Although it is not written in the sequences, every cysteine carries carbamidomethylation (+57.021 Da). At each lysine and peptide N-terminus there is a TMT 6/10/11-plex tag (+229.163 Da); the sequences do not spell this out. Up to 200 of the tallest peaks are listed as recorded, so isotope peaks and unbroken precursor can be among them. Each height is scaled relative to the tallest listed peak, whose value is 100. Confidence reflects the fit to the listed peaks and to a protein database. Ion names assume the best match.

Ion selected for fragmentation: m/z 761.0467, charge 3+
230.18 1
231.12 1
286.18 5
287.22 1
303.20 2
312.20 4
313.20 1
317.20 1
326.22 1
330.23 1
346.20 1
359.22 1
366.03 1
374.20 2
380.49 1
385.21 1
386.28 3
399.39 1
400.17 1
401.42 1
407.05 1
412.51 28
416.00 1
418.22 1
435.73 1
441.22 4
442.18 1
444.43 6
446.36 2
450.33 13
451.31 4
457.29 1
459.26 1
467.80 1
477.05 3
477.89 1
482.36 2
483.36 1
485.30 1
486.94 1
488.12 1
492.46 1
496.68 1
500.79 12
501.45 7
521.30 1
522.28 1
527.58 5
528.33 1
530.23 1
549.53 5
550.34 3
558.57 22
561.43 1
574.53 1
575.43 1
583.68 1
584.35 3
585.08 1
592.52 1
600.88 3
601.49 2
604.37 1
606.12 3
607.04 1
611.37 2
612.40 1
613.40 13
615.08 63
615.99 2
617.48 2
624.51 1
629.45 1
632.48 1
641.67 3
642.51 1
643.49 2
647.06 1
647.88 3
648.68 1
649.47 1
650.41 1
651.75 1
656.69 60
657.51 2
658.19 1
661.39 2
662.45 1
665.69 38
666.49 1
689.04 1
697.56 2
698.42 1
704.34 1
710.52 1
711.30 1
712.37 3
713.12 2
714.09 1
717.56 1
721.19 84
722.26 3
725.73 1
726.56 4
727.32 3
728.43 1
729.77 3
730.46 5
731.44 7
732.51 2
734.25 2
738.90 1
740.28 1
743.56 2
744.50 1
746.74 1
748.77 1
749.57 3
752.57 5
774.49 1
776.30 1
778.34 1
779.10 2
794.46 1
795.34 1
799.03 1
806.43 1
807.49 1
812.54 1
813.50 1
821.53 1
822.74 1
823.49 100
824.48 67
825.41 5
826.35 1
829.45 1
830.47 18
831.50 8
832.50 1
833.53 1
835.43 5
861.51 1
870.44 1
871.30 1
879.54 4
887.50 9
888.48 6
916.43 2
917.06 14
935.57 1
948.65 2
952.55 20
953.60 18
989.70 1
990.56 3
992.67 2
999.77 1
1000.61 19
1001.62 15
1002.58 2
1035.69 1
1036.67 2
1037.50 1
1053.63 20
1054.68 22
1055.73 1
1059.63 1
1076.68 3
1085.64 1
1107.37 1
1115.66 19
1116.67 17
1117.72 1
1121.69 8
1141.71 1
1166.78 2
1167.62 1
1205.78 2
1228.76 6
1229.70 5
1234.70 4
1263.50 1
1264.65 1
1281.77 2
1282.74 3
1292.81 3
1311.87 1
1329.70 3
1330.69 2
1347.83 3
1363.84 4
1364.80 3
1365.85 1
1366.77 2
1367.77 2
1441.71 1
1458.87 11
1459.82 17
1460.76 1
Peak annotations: y3 +M(+15.99)QR 450.33; y4 +Y 613.40; y6 +PL 823.49; y6²⁺ 412.51; y7 +E 952.55; y8 +T 1053.63; y8²⁺ 527.58; y10 +DI 1281.77; b4 731.44; b5 +V 830.47; b6 +G 887.50; b7 +I 1000.61; b7²⁺ 500.79; b8 +D 1115.66; b8²⁺ 558.57; b9 +I 1228.76; b9²⁺ 615.08; b10 +T 1329.70; b10²⁺ 665.69; b11 +E 1458.87; b10-H2O²⁺ 656.69; b11-H2O²⁺ 721.19; y3+i 451.31; b4+i 732.51; y6+i 824.48; b5+i 831.50; b7+i 1001.62; b8+i 1116.67; b9+i 1229.70; b10+i 1330.69
Suggested sequence: EEENVGIDITEPLYM(+15.99)QR - 99%
Modified residues: oxidation on M15 | Chemical formula: C95[13C]4H158N23[15N]O35S | Precursor error: +1.6 ppm | Intensity explained: 67% | Precursor neutral mass: 2280.118 Da

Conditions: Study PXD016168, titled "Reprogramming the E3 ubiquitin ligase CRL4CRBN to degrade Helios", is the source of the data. The biological material was derived from Homo sapiens. Conditions of this sample: run type: fraction series; strain: Jurkat; material: cells; health: T-cell acute lymphoblastic leukemia cell line; time: 4 hours; tmt channels: vehicle (DMSO) x3, ALV1 1 µM, ALV2 1 µM; fraction: 20. Proteins were subjected to digestion with trypsin. The mass spectrometer used was Orbitrap Fusion Lumos, with CID as the fragmentation method. Fragments were measured at unit resolution, so match them within 0.5 m/z.